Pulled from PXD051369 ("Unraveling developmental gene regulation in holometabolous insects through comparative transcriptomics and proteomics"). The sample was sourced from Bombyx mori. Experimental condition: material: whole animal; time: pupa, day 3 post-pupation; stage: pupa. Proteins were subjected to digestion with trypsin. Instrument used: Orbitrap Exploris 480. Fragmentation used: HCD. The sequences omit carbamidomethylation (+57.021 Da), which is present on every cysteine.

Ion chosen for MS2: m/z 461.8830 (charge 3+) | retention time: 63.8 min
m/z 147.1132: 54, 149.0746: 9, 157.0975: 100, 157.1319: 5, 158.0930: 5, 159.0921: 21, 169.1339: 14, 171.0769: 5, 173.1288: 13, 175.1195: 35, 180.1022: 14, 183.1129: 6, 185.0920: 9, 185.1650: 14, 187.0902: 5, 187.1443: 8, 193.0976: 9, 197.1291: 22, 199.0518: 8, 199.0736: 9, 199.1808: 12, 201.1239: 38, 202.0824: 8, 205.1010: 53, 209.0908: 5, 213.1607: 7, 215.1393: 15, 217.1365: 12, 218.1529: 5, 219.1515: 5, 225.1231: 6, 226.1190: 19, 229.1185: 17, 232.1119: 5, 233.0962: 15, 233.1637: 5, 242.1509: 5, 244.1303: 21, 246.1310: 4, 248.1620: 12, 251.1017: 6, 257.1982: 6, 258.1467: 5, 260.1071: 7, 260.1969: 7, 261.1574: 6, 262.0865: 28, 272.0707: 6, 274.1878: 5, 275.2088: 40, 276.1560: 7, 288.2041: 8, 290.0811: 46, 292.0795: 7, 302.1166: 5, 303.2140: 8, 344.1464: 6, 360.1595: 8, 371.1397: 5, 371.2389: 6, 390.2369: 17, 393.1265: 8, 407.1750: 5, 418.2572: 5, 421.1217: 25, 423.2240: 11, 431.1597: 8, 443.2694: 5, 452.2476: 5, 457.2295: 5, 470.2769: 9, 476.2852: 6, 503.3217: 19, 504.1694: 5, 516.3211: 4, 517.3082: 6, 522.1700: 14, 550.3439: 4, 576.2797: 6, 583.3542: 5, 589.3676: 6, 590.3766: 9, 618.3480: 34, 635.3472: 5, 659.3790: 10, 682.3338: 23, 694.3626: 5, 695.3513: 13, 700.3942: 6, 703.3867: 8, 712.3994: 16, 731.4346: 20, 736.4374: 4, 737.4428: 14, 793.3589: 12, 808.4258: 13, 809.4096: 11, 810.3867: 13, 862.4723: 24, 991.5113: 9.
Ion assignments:
147.1132	y1+ +K
275.2088	y2+ +K
390.2369	y3+ +D
503.3217	y4+ +L
618.3480	y5+ +D
731.4346	y6+ +L
862.4723	y7+ +M
991.5113	y8+ +E
576.2797	y9++ +C
233.0962	b2+ +TM
393.1265	b3+ +C
522.1700	b4+ +E
257.1982	y2-H2O+
423.2240	y7-NH3++
205.1010	a2+
344.1464	int. DLD
360.1595	int. MLD
421.1217	int. MCE
457.2295	int. LDLD
Interpretation: TMCEMLDLDKK (prob. 0.99)
Formula: C56H98N14O20S3; Share of listed intensity explained: 29%; Bond coverage: 9 of 10; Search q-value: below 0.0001; Neutral mass: 1382.627 Da; Residues the ladder does not order: T1-M2